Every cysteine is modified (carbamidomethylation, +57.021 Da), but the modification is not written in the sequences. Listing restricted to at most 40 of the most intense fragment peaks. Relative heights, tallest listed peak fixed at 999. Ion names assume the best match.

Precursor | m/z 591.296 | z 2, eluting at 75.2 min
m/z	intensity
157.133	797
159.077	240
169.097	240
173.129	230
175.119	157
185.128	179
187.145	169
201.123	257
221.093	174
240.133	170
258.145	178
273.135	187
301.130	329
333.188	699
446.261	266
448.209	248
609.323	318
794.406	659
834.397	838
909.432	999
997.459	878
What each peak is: y4 at 446.261 | y5 at 609.323 | y7 at 794.406 | y8 at 909.432 | b2 at 159.077 | y2-H2O at 258.145
Interpretation: ASLDGQYGLEK at M+1
Conf.: probable, 90%
Could also be: AIYGSELDGTR, unlikely, 10%
Molecular formula: C51H81N13O19
Monoisotopic mass: 1179.5772 Da
Share of listed intensity explained: 32%
Bonds covered: 5 of 10

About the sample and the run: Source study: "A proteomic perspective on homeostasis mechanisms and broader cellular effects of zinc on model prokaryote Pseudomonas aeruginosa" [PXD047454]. Sample organism: Pseudomonas aeruginosa PAO1. The sample: material: cells; medium: M9 minimal medium; time: 16 h (mid-log phase). The proteins had been digested by trypsin. Measured on Q Exactive.